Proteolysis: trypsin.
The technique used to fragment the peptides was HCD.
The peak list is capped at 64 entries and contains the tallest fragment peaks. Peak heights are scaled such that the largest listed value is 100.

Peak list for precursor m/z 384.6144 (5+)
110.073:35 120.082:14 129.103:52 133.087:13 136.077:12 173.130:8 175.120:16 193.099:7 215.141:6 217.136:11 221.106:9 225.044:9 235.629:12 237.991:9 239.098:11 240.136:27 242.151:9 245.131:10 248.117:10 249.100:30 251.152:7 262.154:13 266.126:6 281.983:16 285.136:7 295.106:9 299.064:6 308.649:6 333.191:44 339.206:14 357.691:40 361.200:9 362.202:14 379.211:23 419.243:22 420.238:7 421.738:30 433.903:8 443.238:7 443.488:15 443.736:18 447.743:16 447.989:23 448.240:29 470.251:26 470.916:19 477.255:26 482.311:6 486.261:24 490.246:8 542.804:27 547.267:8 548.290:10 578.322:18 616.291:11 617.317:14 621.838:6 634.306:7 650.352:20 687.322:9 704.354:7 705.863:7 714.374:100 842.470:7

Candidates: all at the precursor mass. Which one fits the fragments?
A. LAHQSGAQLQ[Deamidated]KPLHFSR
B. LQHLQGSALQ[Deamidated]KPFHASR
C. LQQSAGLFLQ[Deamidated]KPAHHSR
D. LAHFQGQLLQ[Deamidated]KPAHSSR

Answer: B
Series b and y, matched ions: 2 for A, 19 for B, 4 for C and 3 for D.

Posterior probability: 99%
Annotated peaks:
- 175.120: y1+
- 262.154: y2+
- 333.191: y3+
- 470.251: y4+
- 235.629: y4++
- 617.317: y5+
- 714.374: y6+
- 357.691: y6++
- 842.470: y7+
- 421.738: y7++
- 486.261: y8++
- 542.804: y9++
- 362.202: y9+++
- 578.322: y10++
- 621.838: y11++
- 650.352: y12++
- 433.903: y12+++
- 242.151: b2+
- 379.211: b3+
- 477.255: y8-H2O++
- 705.863: y13-NH3++
- 361.200: b3-H2O+
- 217.136: internal-PF-CO
- 245.131: internal-PF
- 251.152: internal-HL
- 266.126: internal-QH
- 285.136: internal-FH
- 110.073: H immonium
- 120.082: F immonium